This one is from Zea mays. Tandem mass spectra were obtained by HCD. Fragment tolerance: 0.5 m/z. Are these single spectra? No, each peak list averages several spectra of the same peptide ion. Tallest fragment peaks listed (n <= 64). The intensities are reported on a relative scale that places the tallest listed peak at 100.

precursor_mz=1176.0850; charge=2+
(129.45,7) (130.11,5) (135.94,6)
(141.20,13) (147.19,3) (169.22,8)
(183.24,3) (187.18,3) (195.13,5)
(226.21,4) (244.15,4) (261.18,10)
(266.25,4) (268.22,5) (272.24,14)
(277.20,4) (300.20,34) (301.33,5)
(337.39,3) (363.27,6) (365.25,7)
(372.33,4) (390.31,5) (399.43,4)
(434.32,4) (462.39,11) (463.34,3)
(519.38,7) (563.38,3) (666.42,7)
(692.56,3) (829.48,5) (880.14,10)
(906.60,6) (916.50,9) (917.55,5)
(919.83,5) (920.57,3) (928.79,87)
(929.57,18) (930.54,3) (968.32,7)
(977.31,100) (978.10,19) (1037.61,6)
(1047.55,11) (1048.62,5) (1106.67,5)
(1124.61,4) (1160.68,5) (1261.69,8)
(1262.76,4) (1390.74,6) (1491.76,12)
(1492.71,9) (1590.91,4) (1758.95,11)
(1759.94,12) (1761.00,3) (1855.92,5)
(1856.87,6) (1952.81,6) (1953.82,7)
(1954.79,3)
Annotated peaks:
* 147.19 = y1 +K
* 261.18 = y2 +N
* 390.31 = y3 +E
* 519.38 = y4 +E
* 666.42 = y5 +F
* 829.48 = y6 +Y
* 916.50 = y7 +S
* 1047.55 = y8 +M
* 1160.68 = y9 +L
* 1261.69 = y10 +T
* 1390.74 = y11 +E
* 1491.76 = y12 +T
* 1590.91 = y13 +V
* 1758.95 = y15 +PA
* 880.14 = y15(2+)
* 1855.92 = y16 +P
* 928.79 = y16(2+)
* 977.31 = y17(2+) +P
* 300.20 = b2 +IW
* 399.43 = b3 +V
* 130.11 = y1-NH3
* 244.15 = y2-NH3
* 372.33 = y3-H2O
* 272.24 = a2
* 917.55 = y7 iso1
* 1048.62 = y8 iso1
* 1262.76 = y10 iso1
* 1492.71 = y12 iso1
* 1759.94 = y15 iso1
* 1856.87 = y16 iso1
Putative peptide: IWVPPPAVTETLMSYFEENK
P(correct): 99%
Lower-ranked matches: nothing close
Calculated mass: 2350.1555 Da
Cleavages seen: 17 of 19